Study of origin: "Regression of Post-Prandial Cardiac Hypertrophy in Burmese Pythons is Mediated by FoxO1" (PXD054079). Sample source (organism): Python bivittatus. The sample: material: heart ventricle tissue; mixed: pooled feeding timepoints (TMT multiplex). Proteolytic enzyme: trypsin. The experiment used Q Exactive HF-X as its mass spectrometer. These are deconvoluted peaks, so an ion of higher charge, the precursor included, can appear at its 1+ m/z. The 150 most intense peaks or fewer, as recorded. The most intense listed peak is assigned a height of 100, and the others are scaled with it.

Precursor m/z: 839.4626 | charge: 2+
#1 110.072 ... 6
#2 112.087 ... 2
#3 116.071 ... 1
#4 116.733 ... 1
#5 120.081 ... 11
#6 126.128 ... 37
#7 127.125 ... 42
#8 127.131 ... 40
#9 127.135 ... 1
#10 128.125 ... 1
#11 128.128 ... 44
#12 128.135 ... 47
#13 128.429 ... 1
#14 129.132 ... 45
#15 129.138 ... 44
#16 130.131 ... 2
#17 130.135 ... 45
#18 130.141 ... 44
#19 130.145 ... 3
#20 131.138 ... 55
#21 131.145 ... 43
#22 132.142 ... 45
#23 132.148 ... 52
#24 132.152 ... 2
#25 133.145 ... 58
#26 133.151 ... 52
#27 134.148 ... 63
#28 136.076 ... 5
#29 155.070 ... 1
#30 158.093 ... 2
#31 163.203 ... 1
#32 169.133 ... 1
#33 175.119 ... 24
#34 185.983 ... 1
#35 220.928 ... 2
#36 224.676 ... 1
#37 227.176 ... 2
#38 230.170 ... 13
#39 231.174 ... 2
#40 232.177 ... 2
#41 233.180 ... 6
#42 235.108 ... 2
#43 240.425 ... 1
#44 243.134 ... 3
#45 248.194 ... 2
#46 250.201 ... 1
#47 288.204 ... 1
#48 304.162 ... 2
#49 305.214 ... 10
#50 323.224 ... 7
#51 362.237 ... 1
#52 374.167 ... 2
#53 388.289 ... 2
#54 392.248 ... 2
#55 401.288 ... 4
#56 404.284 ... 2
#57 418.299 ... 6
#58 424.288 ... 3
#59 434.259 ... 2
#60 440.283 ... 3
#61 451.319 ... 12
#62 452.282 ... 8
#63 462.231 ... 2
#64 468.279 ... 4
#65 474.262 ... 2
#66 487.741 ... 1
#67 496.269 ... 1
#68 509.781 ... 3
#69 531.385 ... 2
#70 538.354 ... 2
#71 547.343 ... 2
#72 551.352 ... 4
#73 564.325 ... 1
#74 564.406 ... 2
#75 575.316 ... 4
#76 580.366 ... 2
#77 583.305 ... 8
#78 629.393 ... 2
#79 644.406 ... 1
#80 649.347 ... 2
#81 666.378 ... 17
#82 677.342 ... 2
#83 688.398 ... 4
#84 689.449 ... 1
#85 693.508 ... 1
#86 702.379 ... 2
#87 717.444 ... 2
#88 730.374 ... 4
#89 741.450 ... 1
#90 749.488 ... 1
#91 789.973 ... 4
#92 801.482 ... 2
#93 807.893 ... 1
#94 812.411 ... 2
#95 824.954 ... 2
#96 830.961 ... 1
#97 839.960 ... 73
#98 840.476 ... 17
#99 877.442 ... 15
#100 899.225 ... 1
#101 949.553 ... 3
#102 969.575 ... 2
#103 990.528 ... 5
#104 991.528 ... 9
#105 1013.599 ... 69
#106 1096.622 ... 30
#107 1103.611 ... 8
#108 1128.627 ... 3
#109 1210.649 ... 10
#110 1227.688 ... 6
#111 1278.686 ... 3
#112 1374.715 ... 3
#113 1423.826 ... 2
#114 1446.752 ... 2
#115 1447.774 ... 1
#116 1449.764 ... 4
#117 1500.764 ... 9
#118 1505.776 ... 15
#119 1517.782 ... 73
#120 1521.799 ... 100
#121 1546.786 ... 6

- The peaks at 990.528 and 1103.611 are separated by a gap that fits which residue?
  Measured gap 113.083 versus residue mass 113.084: a match to leucine or isoleucine (L/I).

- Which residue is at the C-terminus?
  Arginine [R].

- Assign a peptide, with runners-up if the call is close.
  1. [TMTpro]-YDFFIILASER (confidence 85%)
2. [TMTpro]-YDFFILIASER (confidence 10%)

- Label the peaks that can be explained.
  112.087 Imm-R-NH3, 120.081 Imm-F, 126.128 reporter, 127.125 reporter, 127.131 reporter, 127.135 reporter, 128.125 reporter, 128.128 reporter, 128.135 reporter, 129.132 reporter, 129.138 reporter, 130.131 reporter, 130.135 reporter, 130.141 reporter, 130.145 reporter, 131.138 reporter, 131.145 reporter, 132.142 reporter, 132.148 reporter, 132.152 reporter, 133.145 reporter, 133.151 reporter, 134.148 reporter, 136.076 Imm-Y, 158.093 y1-NH3, 175.119 y1, 304.162 y2, 305.214 whole tag, 374.167 y3-NH3, 440.283 a1, 462.231 y4, 468.279 b1, 575.316 y5, 583.305 b2, 688.398 y6, 702.379 a3, 730.374 b3, 801.482 y7, 877.442 b4, 990.528 b5, 1103.611 b6, 1210.649 y10

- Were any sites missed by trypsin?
  None were missed.

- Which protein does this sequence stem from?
  Interferon-inducible GTPase 5-like (LOC103054571, A0A9F2N5F2), residues 326 to 336; number of other genes with the same peptide: 1.